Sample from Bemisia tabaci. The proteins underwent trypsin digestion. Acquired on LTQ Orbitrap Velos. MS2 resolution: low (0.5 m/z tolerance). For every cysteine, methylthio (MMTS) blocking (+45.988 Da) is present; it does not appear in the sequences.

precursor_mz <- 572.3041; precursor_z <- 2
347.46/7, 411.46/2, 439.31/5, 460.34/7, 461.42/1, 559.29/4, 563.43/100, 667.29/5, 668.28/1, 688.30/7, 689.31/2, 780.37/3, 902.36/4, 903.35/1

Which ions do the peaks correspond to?
b_4-17 439.31
y_4 460.34
y_4 iso1 461.42
y_5 559.29
precursor-18^2 563.43
b_6-17 667.29
b_6-17 iso1 668.28
y_6 688.30
y_6 iso1 689.31
b_7-17 780.37
y_8 902.36
y_8 iso1 903.35

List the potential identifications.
{"QIDVEVIGDR": "high"}

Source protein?
ADF-H domain-containing protein (BEMITA_LOCUS1067, A0A9P0G1H1), residues 36 to 45.